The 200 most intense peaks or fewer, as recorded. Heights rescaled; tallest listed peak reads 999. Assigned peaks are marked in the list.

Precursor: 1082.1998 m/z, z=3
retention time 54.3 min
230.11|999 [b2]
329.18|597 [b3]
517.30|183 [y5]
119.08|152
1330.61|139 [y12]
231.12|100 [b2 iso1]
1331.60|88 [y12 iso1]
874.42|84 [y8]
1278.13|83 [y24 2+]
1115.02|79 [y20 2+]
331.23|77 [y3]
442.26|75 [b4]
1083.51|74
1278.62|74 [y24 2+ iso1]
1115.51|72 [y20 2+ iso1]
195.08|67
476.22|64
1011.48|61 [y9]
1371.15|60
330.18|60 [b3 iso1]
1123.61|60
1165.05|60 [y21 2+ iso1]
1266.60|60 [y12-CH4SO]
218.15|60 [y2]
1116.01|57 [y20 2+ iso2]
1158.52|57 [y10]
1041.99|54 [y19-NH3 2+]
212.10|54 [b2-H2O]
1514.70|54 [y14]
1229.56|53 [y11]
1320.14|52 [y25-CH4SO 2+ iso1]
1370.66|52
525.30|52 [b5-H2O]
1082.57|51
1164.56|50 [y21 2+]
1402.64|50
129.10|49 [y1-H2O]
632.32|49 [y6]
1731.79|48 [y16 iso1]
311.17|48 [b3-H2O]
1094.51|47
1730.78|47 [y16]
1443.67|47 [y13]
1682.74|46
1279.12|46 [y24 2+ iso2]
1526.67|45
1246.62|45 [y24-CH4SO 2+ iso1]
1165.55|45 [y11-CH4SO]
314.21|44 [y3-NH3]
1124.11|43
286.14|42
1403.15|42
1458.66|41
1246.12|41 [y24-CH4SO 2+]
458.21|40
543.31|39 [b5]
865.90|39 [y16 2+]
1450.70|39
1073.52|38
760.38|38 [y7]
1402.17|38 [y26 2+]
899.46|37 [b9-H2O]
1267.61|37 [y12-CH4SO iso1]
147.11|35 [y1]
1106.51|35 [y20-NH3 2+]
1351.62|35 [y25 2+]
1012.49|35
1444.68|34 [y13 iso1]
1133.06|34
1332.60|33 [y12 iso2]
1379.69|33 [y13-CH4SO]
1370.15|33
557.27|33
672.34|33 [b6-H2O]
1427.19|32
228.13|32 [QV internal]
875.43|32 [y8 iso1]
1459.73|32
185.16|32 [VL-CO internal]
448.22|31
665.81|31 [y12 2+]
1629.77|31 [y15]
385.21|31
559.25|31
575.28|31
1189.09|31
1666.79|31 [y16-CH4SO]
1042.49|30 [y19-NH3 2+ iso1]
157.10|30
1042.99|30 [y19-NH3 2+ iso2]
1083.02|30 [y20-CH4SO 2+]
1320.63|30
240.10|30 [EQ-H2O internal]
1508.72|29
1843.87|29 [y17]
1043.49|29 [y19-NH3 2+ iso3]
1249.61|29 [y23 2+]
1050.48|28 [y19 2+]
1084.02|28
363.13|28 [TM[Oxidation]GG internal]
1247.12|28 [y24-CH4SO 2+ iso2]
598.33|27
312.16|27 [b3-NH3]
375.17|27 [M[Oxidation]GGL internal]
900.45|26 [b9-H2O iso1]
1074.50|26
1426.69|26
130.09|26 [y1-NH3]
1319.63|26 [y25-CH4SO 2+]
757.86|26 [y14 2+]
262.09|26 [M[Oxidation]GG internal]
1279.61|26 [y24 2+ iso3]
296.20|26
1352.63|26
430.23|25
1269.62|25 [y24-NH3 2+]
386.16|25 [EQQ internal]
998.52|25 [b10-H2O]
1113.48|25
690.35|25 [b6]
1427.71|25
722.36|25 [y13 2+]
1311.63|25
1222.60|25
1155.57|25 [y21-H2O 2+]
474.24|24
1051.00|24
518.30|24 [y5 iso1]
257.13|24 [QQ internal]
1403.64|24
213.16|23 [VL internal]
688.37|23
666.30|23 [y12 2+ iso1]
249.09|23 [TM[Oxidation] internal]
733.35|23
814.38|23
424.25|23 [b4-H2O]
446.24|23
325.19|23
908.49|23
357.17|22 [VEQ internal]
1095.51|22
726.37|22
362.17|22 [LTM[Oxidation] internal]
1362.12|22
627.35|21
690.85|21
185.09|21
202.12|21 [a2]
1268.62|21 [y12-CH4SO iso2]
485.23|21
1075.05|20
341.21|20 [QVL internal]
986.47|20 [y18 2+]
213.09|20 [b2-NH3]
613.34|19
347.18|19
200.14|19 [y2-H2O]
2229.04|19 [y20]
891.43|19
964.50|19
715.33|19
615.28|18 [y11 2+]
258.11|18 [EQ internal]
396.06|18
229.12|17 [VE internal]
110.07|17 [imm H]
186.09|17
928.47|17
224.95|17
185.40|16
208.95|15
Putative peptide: TQVLTM[Oxidation]GGLVEQQLTDAITAM[Oxidation]HNQDGELAK
Estimated probability: 0.99
Modified residues: oxidation on M6 and oxidation on M21
Matched intensity: 71%
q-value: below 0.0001
Measured neutral mass: 3243.578 Da

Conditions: Protease for the digest: trypsin. MS instrument: Q Exactive | fragmentation: HCD.